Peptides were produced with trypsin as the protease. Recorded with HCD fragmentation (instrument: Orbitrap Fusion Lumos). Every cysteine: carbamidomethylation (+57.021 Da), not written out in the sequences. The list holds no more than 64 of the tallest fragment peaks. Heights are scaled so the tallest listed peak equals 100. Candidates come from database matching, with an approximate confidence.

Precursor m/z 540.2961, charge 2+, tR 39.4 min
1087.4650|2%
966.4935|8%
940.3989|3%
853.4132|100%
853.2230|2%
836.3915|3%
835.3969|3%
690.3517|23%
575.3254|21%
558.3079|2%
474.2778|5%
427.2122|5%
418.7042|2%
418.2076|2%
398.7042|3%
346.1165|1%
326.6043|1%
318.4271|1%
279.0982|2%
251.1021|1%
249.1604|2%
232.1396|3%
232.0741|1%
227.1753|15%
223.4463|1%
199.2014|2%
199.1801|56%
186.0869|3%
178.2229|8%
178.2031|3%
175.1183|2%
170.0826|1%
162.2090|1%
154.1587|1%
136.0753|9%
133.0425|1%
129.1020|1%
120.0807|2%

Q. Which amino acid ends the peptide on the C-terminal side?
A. Arginine (R)

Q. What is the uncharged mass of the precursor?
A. The value is 1078.578 Da, the product of (m/z − 1.00728) and 2.

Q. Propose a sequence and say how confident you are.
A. LIYDTK[+114.0429]GR (prob. 0.99)

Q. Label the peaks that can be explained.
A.
| m/z | ion |
|---|---|
| 136.0753 | imm(Y) |
| 175.1183 | y1 |
| 199.1801 | a2 |
| 227.1753 | b2 |
| 232.1396 | y2 |
| 251.1021 | int(YD-CO) |
| 279.0982 | int(YD) |
| 418.2076 | y6-H2O²⁺ |
| 427.2122 | y6²⁺ |
| 474.2778 | y3 |
| 575.3254 | y4 |
| 690.3517 | y5 |
| 835.3969 | y6-H2O |
| 836.3915 | y6-NH3 |
| 853.4132 | y6 |
| 966.4935 | y7 |

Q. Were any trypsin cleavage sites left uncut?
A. The peptide contains none.

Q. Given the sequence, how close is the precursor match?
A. With a calculated m/z of 540.2958, the error comes to +0.5 ppm.

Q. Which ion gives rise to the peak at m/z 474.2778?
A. You are looking at y3 at m/z 474.2778, which corresponds to the last 3 residues (KGR), charge 1+.

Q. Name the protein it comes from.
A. Small ribosomal subunit protein eS4, X isoform (RPS4X, P62701), residues 101 to 108.